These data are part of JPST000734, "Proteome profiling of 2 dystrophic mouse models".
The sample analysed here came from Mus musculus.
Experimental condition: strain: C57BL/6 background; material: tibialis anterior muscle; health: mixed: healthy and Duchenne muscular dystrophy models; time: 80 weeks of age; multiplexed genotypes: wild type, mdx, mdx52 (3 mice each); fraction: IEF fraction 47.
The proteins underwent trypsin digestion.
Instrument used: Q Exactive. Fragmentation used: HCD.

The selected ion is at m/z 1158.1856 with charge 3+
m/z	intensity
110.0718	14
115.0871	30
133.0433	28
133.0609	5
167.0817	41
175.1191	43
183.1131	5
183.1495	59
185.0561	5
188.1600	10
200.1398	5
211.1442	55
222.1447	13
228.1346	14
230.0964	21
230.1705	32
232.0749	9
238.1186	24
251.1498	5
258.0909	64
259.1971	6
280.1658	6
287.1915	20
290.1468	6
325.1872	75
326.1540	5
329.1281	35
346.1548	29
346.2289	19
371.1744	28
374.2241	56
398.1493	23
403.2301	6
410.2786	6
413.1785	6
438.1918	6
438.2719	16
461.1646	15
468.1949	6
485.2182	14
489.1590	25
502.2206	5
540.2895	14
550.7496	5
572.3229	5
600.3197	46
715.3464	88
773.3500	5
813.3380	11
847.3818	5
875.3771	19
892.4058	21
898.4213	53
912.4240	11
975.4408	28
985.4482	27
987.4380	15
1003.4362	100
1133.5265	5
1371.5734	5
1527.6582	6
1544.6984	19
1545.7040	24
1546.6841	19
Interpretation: (tmt)-GSPEDC(cam)QPC(cam)AC(cam)PLNIPSNNFSPTC(cam)HLDR [probable]
Chemical formula: C140[13C]4H223N42[15N]O49S4
Calculated mass: 3471.5267 Da
Precursor mass error: +2.4 ppm
Share of listed intensity explained: 60%
Backbone bonds with an ion: 13 of 27
Protein match: Laminin subunit alpha-2 (Lama2, Q60675)
Protein positions: 795-822
Order not shown by the fragments: P3-E4, P8-I15, P16-F20, P22-C24
Assignments: 110.07 [immonium H], 133.04 [immonium C(cam)], 175.12 [y1+], 230.17 [whole tag], 259.20 [a1+], 287.19 [b1+], 290.15 [y2+], 325.19 [internal PLN], 329.13 [internal PC(cam)A], 346.23 [a2+], 371.17 [internal C(cam)PL], 374.22 [b2+], 403.23 [y3+], 413.18 [internal PSNN], 438.27 [internal PLNI], 485.22 [internal C(cam)PLN], 489.16 [internal PC(cam)AC(cam)], 540.29 [y4+], 572.32 [a4+], 600.32 [b4+], 715.35 [b5+], 847.38 [a6+], 875.38 [b6+], 898.42 [y7+], 975.44 [a7+], 985.45 [y8+], 1003.44 [b7+], 1527.66 [y13-NH3+], 1544.70 [y13+], 1545.70 [y13+ iso1]